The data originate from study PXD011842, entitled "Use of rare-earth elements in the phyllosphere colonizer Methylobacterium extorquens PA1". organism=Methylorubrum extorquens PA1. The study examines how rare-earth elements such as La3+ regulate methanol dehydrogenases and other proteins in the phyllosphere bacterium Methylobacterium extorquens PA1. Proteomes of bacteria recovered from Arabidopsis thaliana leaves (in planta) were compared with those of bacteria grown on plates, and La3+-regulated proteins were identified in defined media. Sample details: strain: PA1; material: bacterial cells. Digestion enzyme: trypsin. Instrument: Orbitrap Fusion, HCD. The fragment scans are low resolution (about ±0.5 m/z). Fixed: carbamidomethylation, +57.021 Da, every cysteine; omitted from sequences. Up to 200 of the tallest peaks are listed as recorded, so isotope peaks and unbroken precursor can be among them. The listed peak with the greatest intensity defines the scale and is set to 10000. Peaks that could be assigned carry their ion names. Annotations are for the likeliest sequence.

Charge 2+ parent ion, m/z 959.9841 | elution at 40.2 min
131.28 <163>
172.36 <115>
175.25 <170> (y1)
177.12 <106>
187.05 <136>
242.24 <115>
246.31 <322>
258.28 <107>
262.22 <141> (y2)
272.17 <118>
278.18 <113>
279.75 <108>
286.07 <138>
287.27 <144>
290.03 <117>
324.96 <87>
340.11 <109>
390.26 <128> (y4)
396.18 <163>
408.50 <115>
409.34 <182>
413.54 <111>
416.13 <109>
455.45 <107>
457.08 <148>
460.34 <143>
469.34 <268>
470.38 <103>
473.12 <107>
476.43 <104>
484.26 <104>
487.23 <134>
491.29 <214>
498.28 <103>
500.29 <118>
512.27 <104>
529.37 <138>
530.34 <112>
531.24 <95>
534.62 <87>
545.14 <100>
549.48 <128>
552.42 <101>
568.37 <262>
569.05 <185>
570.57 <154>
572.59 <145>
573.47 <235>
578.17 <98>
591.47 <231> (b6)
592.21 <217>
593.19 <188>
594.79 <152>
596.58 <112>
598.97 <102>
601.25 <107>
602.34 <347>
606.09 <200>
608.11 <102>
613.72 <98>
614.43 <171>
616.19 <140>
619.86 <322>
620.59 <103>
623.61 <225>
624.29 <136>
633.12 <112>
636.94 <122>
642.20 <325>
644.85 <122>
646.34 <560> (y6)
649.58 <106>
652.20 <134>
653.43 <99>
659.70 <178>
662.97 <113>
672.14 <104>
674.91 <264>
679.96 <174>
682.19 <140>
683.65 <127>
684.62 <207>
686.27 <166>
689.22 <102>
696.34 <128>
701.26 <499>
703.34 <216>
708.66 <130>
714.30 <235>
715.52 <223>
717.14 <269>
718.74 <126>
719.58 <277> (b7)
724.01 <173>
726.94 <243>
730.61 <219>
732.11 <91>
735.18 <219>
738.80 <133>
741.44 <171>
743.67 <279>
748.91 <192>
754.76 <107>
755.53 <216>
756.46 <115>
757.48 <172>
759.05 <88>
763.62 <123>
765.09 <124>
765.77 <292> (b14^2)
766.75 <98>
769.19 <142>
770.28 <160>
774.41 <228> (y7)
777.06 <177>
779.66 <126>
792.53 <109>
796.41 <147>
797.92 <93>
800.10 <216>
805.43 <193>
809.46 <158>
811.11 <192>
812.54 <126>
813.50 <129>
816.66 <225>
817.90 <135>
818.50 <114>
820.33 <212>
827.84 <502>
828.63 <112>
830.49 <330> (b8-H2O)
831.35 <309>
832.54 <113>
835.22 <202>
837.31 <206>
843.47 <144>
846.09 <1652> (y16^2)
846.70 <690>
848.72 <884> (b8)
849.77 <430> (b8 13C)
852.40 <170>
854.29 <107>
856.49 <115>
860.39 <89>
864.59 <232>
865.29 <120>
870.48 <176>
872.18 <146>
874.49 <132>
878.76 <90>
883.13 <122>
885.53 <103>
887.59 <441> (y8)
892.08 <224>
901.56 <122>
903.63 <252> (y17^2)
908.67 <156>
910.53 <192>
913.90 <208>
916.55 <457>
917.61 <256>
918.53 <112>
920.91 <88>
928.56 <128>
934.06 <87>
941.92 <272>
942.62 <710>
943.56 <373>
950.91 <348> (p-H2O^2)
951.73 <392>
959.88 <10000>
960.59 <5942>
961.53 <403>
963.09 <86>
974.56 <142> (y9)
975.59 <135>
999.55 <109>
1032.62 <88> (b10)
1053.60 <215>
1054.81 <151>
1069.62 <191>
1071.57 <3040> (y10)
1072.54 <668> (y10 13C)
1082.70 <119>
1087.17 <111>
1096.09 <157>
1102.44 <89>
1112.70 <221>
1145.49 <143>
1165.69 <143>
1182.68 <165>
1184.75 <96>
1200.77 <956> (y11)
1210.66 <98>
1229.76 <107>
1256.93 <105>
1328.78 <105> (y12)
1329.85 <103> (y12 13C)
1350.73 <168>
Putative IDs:
1. IDFGGTKEPSIQQQGASR 99%
Modified residues: none; Chemical formula: C81H131N25O29; Theoretical neutral mass: 1917.9545 Da; Precursor error: -0.4 ppm; Cleavages seen: 12 of 17; Taxon: Methylorubrum extorquens; Measured neutral mass: 1917.954 Da; Order not fixed by the main ion series: F3-T6, G15-A16